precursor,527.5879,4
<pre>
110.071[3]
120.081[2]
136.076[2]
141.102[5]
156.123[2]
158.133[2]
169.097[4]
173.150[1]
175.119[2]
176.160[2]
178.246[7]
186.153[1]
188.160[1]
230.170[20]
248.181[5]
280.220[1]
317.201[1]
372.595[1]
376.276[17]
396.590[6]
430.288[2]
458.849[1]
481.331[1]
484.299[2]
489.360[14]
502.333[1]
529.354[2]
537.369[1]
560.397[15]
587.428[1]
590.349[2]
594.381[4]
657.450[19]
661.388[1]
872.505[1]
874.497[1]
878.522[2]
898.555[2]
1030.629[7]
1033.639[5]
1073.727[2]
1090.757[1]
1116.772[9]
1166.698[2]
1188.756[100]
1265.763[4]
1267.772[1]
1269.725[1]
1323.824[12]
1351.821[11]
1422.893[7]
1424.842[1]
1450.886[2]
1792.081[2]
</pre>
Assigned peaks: {"Imm-Y": 136.076, "internal-PA-CO": 141.102, "internal-PA": 169.097, "intact tag": 230.170, "y1": 376.276, "b6+++": 484.299, "y2": 489.360, "b3++": 537.369, "y3": 560.397, "b1": 587.428, "y4": 657.450, "b3": 1073.727, "b4": 1188.756, "a5": 1323.824, "b5": 1351.821, "a6": 1422.893, "b6": 1450.886}
Suggested sequence: [TMT6plex]-K[TMT6plex]K[TMT6plex]EDYVPALK[TMT6plex], near certain, 99%
Error: +0.0 ppm
Backbone bonds with an ion: 8 of 9
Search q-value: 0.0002
Species: Homo sapiens
Neutral mass: 2106.322 Da
Stretches of unproven order: K2-E3

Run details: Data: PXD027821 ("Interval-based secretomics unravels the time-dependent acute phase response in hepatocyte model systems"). Sample origin: Homo sapiens. Recorded for this sample: material: secretome (cell culture supernatant). Proteolysis was carried out with trypsin. MS used: Q Exactive.